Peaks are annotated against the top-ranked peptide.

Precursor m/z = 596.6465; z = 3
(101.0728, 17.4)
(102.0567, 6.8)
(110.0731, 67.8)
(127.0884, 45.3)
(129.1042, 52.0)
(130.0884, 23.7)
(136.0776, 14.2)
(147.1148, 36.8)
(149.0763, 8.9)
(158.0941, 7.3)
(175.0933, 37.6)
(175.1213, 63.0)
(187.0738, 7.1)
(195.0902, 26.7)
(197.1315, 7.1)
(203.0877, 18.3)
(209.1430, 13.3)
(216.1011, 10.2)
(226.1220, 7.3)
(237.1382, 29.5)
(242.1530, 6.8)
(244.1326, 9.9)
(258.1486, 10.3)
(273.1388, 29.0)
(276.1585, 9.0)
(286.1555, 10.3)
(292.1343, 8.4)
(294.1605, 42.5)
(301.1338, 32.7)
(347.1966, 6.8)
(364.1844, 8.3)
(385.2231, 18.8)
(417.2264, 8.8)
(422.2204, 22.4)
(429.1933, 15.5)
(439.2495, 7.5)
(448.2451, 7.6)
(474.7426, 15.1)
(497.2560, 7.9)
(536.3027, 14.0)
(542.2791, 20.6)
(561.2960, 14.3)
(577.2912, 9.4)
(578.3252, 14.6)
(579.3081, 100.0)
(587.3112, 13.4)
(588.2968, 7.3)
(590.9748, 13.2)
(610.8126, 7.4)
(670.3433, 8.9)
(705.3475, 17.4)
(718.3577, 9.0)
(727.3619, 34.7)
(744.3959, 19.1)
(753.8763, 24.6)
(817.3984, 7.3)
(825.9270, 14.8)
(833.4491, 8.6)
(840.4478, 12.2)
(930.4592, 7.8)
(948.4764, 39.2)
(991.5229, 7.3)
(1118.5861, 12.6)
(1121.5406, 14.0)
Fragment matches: 147.1148 (y1); 276.1585 (y2); 347.1966 (y3); 448.2451 (y4); 577.2912 (y5); 705.3475 (y6); 833.4491 (y7); 417.2264 (y7 2+); 948.4764 (y8); 474.7426 (y8 2+); 1118.5861 (y10); 744.3959 (y14 2+); 825.9270 (y15 2+); 301.1338 (b2); 429.1933 (b4); 542.2791 (b5); 670.3433 (b6); 727.3619 (b7); 364.1844 (b7 2+); 840.4478 (b8); 129.1042 (y1-H2O); 130.0884 (y1-NH3); 258.1486 (y2-H2O); 930.4592 (y8-H2O); 273.1388 (a2); 590.9748 (precursor-NH3 3+); 242.1530 (int. LQ); 244.1326 (int. N[Deamidated]K); 292.1343 (int. YGA); 101.0728 (immonium Q); 102.0567 (immonium E); 110.0731 (immonium H); 136.0776 (immonium Y)
Best hit: HYGALQGLN[Deamidated]KQETAEK
ID confidence: 99%
Also possible: none
Modifications: deamidation on N9
Theoretical neutral mass: 1786.8850 Da
Explained intensity: 49%
Bonds covered: 14 of 15
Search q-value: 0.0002
Protein: 2,3-bisphosphoglycerate-dependent phosphoglycerate mutase (gpmA, A0AAW9K2P9)
Species: Carnobacterium maltaromaticum
Order not shown by the fragments: G3-A4

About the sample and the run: Sample conditions: material: bacterial cells; medium: meat simulation medium; time: exponential growth phase. Protease for the digest: trypsin. The instrument in this experiment was Q Exactive HF-X; ions were fragmented by HCD.